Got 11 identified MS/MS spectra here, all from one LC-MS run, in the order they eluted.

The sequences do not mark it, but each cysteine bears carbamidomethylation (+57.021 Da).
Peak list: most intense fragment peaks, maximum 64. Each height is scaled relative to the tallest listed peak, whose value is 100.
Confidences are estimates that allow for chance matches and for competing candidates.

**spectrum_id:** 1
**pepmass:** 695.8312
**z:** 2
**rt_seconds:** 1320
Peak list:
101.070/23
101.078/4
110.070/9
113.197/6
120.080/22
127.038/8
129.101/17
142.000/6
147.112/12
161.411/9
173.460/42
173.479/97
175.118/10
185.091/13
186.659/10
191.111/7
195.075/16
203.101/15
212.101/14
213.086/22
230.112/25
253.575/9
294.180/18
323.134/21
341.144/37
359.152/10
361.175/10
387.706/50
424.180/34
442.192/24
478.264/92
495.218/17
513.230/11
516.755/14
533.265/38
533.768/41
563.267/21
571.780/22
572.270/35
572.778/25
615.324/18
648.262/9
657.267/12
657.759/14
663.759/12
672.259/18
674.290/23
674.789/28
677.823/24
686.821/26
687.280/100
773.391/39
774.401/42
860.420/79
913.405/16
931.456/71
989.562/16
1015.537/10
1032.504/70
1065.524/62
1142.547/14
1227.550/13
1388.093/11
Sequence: ETQTASGTHPSFK
Confidence: confident
Could also be: none in contention
Assigned peaks: 147.112 = y1 | 294.180 = y2 | 478.264 = y4 | 615.324 = y5 | 773.391 = y7 | 860.420 = y8 | 931.456 = y9 | 1032.504 = y10 | 516.755 = y10++ | 359.152 = b3 | 129.101 = y1-H2O | 1142.547 = y11-H2O | 571.780 = y11-H2O++ | 572.270 = y11-NH3++ | 213.086 = b2-H2O | 341.144 = b3-H2O | 442.192 = b4-H2O | 513.230 = b5-H2O | 203.101 = a2 | 686.821 = p-H2O++ | 185.091 = PS internal | 212.101 = TQ-H2O internal | 230.112 = TQ internal | 101.070 = imm Q | 110.070 = imm H | 120.080 = imm F

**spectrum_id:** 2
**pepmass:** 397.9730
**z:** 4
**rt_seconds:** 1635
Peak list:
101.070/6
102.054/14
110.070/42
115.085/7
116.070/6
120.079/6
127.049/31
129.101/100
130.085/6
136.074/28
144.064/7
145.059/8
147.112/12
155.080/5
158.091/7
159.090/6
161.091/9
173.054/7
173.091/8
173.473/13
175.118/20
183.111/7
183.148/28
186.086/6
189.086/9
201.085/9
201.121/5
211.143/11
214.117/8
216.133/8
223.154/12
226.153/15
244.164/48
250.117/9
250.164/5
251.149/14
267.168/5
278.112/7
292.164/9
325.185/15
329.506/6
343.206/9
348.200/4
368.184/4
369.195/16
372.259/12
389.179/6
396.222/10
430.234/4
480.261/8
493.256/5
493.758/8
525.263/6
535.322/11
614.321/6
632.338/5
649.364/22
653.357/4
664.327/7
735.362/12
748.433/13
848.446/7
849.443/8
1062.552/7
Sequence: TSKPLNAEVNYKPK
Confidence: confident
Could also be: none in contention
Assigned peaks: 147.112 = y1 | 244.164 = y2 | 372.259 = y3 | 535.322 = y4 | 649.364 = y5 | 325.185 = y5++ | 748.433 = y6 | 1062.552 = y9 | 189.086 = b2 | 129.101 = y1-H2O | 130.085 = y1-NH3 | 226.153 = y2-H2O | 632.338 = y5-NH3 | 430.234 = y7-H2O++ | 396.222 = b4-H2O | 161.091 = a2 | 525.263 = PLNAE internal | 102.054 = imm E | 136.074 = imm Y
Apparently also in the isolation window: GDDTPLHLAASHGHR (4+, m/z 396.70): 173.054 = b2 | 175.118 = y1 | 369.195 = y3 | 664.327 = y6 | 735.362 = y7 | 848.446 = y8

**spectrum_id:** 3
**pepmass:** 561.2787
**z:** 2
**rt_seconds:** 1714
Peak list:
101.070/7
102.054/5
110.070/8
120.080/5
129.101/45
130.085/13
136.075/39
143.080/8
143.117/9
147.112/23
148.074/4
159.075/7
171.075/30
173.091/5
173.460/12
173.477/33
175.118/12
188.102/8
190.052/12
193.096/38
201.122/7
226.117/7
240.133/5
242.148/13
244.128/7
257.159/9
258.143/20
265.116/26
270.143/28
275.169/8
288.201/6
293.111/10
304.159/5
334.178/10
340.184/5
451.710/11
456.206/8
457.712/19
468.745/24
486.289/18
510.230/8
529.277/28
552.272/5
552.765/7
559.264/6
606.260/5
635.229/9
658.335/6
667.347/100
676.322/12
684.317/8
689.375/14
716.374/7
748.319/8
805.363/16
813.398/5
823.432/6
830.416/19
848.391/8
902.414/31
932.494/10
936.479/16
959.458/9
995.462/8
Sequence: [Acetyl]-M[Oxidation]DKSDLVQK
Confidence: fairly confident
Could also be: none in contention
Assigned peaks: 147.112 = y1 | 275.169 = y2 | 689.375 = y6 | 932.494 = y8 | 190.052 = b1 | 635.229 = b5 | 748.319 = b6 | 129.101 = y1-H2O | 130.085 = y1-NH3 | 257.159 = y2-H2O | 258.143 = y2-NH3 | 456.206 = b4-CH4SO | 684.317 = b6-CH4SO | 529.277 = p-CH4SO++ | 552.272 = p-H2O++ | 552.765 = p-NH3++ | 101.070 = imm Q

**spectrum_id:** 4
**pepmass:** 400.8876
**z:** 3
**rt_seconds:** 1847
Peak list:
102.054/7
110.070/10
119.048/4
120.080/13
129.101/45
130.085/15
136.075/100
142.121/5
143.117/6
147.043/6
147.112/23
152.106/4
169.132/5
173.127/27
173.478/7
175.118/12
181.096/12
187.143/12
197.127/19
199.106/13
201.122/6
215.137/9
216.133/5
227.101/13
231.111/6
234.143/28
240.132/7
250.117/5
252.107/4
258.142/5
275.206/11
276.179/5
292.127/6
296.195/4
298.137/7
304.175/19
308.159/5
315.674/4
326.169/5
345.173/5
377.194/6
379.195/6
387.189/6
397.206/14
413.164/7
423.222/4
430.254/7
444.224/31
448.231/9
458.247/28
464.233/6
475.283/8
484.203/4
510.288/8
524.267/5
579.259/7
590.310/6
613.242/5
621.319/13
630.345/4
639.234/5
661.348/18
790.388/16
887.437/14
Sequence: LTVPEADAEKK
Confidence: confident
Could also be: none in contention
Assigned peaks: 147.112 = y1 | 275.206 = y2 | 475.283 = y4 | 590.310 = y5 | 661.348 = y6 | 790.388 = y7 | 887.437 = y8 | 444.224 = y8++ | 215.137 = b2 | 129.101 = y1-H2O | 130.085 = y1-NH3 | 197.127 = b2-H2O | 296.195 = b3-H2O | 187.143 = a2 | 298.137 = PEA internal | 308.159 = VPE-H2O internal | 326.169 = VPE internal | 397.206 = VPEA internal | 413.164 = PEAD internal | 484.203 = PEADA internal | 613.242 = PEADAE internal | 102.054 = imm E

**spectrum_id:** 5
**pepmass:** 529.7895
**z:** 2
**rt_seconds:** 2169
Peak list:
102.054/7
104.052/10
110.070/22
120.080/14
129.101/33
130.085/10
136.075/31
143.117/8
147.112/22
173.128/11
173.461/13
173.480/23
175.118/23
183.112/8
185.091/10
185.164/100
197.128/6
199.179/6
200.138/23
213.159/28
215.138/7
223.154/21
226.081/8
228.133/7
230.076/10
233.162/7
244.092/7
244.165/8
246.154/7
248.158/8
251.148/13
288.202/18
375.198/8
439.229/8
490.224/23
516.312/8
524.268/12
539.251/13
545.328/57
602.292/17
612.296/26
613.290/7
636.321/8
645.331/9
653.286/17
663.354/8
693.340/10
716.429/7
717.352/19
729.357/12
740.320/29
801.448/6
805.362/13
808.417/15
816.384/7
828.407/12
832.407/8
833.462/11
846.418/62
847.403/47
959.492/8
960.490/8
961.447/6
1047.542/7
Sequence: VIEGDPSITK
Confidence: confident
Could also be: none in contention
Assigned peaks: 147.112 = y1 | 248.158 = y2 | 545.328 = y5 | 846.418 = y8 | 959.492 = y9 | 213.159 = b2 | 129.101 = y1-H2O | 130.085 = y1-NH3 | 828.407 = y8-H2O | 185.164 = a2 | 102.054 = imm E | 960.490 = y9 iso1

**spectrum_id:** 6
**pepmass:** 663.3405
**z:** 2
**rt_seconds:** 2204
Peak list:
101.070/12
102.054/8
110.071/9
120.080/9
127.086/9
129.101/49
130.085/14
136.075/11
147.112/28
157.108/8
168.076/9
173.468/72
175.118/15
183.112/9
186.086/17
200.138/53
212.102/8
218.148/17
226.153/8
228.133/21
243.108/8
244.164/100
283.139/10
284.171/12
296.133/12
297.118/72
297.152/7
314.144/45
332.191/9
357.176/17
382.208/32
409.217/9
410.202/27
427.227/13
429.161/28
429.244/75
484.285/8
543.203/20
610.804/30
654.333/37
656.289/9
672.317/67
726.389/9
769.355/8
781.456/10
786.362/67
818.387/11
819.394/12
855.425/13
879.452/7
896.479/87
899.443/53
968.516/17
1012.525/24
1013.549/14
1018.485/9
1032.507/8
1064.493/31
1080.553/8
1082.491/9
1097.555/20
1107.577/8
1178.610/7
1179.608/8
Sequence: QGQIINPSEDPK
Confidence: confident
Could also be: none in contention
Assigned peaks: 147.112 = y1 | 244.164 = y2 | 672.317 = y6 | 786.362 = y7 | 899.443 = y8 | 1012.525 = y9 | 186.086 = b2 | 314.144 = b3 | 427.227 = b4 | 129.101 = y1-H2O | 130.085 = y1-NH3 | 226.153 = y2-H2O | 168.076 = b2-H2O | 296.133 = b3-H2O | 297.118 = b3-NH3 | 409.217 = b4-H2O | 410.202 = b4-NH3 | 1064.493 = b10-H2O | 101.070 = a1 | 654.333 = p-H2O++ | 212.102 = NP internal | 429.161 = PSED internal | 102.054 = imm E
Apparently also in the isolation window: NLELENQSLHK (2+, m/z 662.85): 228.133 = b2 | 284.171 = y2 | 357.176 = b3 | 484.285 = y4 | 726.389 = y6 | 855.425 = y7 | 968.516 = y8 | 1097.555 = y9

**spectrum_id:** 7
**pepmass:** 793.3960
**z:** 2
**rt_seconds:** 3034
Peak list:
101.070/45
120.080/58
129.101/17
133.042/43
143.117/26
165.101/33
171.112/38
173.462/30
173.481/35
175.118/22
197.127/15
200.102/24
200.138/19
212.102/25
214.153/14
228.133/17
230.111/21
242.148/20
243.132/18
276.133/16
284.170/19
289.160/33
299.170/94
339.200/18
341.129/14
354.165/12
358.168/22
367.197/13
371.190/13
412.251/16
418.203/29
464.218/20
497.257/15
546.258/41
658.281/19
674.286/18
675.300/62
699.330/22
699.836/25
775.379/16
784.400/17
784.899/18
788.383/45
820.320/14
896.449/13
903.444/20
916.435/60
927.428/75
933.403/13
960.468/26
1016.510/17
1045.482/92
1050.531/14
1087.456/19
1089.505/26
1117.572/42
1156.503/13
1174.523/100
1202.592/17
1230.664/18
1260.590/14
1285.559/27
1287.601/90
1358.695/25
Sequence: VAQLEEQLEQENR
Confidence: confident
Could also be: none in contention
Assigned peaks: 175.118 = y1 | 289.160 = y2 | 418.203 = y3 | 546.258 = y4 | 675.300 = y5 | 788.383 = y6 | 916.435 = y7 | 1045.482 = y8 | 1174.523 = y9 | 1287.601 = y10 | 171.112 = b2 | 299.170 = b3 | 412.251 = b4 | 658.281 = y5-NH3 | 1156.503 = y9-H2O | 699.330 = y11-H2O++ | 143.117 = a2 | 200.102 = AQ internal | 214.153 = QL-CO internal | 242.148 = QL internal | 243.132 = LE internal | 371.190 = QLE internal | 101.070 = imm Q | 699.836 = y11-H2O++ iso1

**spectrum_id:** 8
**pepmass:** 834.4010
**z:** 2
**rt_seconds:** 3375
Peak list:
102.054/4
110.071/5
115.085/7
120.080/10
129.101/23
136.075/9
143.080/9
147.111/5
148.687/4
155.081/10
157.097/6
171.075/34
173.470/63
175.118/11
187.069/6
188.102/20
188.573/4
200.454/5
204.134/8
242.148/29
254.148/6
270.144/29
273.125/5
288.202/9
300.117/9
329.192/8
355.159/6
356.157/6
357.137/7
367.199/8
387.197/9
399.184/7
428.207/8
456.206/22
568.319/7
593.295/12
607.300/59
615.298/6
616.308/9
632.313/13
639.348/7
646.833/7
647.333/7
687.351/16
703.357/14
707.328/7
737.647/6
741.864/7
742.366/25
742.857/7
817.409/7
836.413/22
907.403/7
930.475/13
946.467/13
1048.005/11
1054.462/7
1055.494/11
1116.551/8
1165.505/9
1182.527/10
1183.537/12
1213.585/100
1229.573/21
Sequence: AAETIQFAENPEYGK
Confidence: fairly confident
Could also be: none in contention
Assigned peaks: 147.111 = y1 | 204.134 = y2 | 367.199 = y3 | 707.328 = y6 | 907.403 = y8 | 1054.462 = y9 | 1182.527 = y10 | 143.080 = b2 | 129.101 = y1-H2O | 1165.505 = y10-NH3 | 355.159 = b4-H2O | 115.085 = a2 | 102.054 = imm E | 120.080 = imm F | 136.075 = imm Y | 1183.537 = y10 iso1
Apparently also in the isolation window: GEPGVPGESGVAGVM[Oxidation]GPR (2+, m/z 834.91): 175.118 = y1 | 187.069 = b2 | 329.192 = y3 | 632.313 = y6 | 946.467 = y10 | 1229.573 = y13

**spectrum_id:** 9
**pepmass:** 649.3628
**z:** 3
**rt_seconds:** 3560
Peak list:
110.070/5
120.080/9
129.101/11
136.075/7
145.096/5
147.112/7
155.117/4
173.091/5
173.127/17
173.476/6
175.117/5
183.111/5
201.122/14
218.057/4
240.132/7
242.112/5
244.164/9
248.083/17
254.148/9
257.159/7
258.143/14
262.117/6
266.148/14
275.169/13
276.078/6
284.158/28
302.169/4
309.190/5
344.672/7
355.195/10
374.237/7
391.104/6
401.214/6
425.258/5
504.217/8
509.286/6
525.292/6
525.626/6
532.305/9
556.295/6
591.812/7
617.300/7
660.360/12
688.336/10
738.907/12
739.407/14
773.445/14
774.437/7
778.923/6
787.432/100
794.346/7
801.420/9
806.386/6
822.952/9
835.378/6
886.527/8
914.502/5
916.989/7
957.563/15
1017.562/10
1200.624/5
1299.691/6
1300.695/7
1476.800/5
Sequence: LSTAPPDGHIAILQSAVQK
Confidence: confident
Could also be: none in contention
Assigned peaks: 147.112 = y1 | 275.169 = y2 | 374.237 = y3 | 532.305 = y5 | 660.360 = y6 | 773.445 = y7 | 886.527 = y8 | 957.563 = y9 | 1476.800 = y14 | 738.907 = y14++ | 787.432 = y15++ | 822.952 = y16++ | 916.989 = y18++ | 201.122 = b2 | 302.169 = b3 | 129.101 = y1-H2O | 257.159 = y2-H2O | 258.143 = y2-NH3 | 778.923 = y15-NH3++ | 183.111 = b2-H2O | 284.158 = b3-H2O | 355.195 = b4-H2O | 173.127 = a2 | 145.096 = TA-CO internal | 173.091 = TA internal | 266.148 = APP internal | 504.217 = PPDGH internal | 617.300 = PPDGHI internal | 110.070 = imm H | 739.407 = y14++ iso1

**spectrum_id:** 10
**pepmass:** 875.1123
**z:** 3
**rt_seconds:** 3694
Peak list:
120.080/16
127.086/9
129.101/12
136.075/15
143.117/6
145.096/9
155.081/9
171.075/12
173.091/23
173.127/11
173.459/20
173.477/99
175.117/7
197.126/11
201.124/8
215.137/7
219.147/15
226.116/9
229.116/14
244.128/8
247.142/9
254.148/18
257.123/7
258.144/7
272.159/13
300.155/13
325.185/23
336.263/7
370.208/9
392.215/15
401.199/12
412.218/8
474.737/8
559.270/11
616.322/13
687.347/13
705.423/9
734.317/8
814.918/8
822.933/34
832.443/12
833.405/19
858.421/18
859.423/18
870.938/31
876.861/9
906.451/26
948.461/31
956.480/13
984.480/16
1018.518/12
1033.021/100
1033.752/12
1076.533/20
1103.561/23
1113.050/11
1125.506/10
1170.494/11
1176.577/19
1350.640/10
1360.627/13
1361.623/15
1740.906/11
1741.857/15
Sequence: TAVEASPGVAPVALGDVEARPEDASSK
Confidence: fairly confident
Could also be: none in contention
Assigned peaks: 392.215 = y4 | 1360.627 = y13 | 870.938 = y17++ | 906.451 = y18++ | 1033.021 = y21++ | 1076.533 = y22++ | 1176.577 = y24++ | 173.091 = b2 | 272.159 = b3 | 401.199 = b4 | 559.270 = b6 | 129.101 = y1-H2O | 1103.561 = y23-NH3++ | 155.081 = b2-H2O | 254.148 = b3-H2O | 145.096 = a2 | 300.155 = AVE internal | 325.185 = PGVA internal | 1361.623 = y13 iso1

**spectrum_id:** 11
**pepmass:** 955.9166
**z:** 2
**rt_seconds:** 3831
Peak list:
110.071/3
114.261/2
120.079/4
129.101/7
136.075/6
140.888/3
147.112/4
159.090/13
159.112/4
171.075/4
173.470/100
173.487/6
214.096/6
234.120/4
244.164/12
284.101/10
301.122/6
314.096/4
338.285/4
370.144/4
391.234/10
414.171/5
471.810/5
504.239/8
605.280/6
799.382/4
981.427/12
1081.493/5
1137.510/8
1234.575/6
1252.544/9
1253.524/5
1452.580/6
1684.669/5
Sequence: WNSAAEDGVSDCEVFPK
Confidence: fairly confident
Could also be: none in contention
Assigned peaks: 147.112 = y1 | 244.164 = y2 | 391.234 = y3 | 981.427 = y8 | 1137.510 = y10 | 1252.544 = y11 | 129.101 = y1-H2O | 284.101 = b2-NH3 | 370.144 = b3-H2O | 120.079 = imm F | 159.090 = imm W

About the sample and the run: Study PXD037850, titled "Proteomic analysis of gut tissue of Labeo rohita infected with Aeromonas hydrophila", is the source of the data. The sample was taken from Labeo rohita. Sample details: material: intestine tissue; treatment: vehicle (PBS injection); time: 48 hours post infection. Digestion enzyme: trypsin. Acquired on Orbitrap Fusion with HCD.